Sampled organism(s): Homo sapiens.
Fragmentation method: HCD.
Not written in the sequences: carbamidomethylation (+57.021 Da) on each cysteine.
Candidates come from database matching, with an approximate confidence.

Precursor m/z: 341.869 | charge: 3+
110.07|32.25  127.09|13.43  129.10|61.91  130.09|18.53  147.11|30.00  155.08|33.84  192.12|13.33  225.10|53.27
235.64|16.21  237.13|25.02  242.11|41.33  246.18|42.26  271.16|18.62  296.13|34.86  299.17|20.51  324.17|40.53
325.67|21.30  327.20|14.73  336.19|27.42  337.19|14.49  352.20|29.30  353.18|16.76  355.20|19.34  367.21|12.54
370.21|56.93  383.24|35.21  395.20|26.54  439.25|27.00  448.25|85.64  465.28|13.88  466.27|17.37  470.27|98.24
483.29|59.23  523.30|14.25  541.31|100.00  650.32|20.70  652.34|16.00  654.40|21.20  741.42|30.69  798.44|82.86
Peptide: KPGSLASHVK
Estimated probability: 0.99
Competing matches: n/a
Molecular formula: C45H78N14O13 | Matched intensity: 93% | Bond coverage: 9 of 9 | From protein: Cyclin-dependent kinase 1 (CDK1, P06493) | Taxon: Homo sapiens | Precursor neutral mass: 1022.585 Da
Marked peaks:
147.11: y1 +K
246.18: y2 +V
383.24: y3 +H
192.12: y3^2+
470.27: y4 +S
235.64: y4^2+
541.31: y5 +A
271.16: y5^2+
654.40: y6 +L
741.42: y7 +S
798.44: y8 +G
448.25: y9^2+ +P
299.17: y9^3+
370.21: b4
483.29: b5 +L
439.25: b9^2+
129.10: y1-H2O
130.09: y1-NH3
523.30: y5-H2O
352.20: b4-H2O
353.18: b4-NH3
465.28: b5-H2O
466.27: b5-NH3
336.19: precursor-NH3^3+
127.09: internal-PG-CO
155.08: internal-PG
225.10: internal-SH
237.13: internal-HV
242.11: internal-PGS
296.13: internal-ASH
324.17: internal-SHV
355.20: internal-PGSL
395.20: internal-ASHV
110.07: H immonium